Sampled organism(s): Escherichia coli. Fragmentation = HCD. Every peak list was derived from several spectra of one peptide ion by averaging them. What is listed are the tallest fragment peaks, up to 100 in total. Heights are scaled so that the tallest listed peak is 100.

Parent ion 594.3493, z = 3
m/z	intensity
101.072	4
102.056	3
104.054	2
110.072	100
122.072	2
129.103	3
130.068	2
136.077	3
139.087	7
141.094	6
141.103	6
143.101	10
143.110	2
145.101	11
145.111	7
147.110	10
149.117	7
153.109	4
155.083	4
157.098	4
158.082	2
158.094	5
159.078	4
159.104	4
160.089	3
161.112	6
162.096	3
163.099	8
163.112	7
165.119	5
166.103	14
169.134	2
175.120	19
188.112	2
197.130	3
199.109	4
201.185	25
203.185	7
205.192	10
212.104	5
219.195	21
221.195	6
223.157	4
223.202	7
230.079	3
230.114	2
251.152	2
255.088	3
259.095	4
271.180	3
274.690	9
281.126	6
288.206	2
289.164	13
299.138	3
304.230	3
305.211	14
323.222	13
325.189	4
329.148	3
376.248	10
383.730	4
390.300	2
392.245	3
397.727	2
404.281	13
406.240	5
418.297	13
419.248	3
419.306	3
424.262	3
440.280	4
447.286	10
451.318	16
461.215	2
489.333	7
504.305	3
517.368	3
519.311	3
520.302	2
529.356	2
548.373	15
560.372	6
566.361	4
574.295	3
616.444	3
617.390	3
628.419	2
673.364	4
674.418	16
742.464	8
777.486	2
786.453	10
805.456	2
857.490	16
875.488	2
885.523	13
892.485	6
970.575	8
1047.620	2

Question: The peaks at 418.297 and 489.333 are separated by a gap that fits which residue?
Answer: Between the peaks lies a gap of 71.036, matching alanine (A), for which the residue mass is 71.037.

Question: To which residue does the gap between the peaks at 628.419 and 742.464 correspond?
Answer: Delta = 114.045; match: asparagine (N) (residue mass 114.043).

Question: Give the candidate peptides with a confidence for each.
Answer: [iTRAQ8plex]-IAANHIDNVQIIR
Confidence: 0.99

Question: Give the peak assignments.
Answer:
101.072,immonium Q
110.072,immonium H
158.094,y1-NH3+
175.120,y1+
271.180,y2-NH3+
288.206,y2+
305.211,cleaved tag
329.148,int. DNV
390.300,a1+
397.727,b5-NH3++
406.240,b5++
418.297,b1+
419.306,b1+ M+1
489.333,b2+
520.302,b7++
529.356,y4+
560.372,b3+
628.419,y5+
673.364,y12-H2O++
674.418,b4+
742.464,y6+
857.490,y7+
970.575,y8+

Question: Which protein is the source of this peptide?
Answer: tRNA/tmRNA (uracil-C(5))-methyltransferase (trmA, P23003), residues 252 to 264.

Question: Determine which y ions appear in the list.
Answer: y1, y2, y4, y5, y6, y7 and y8.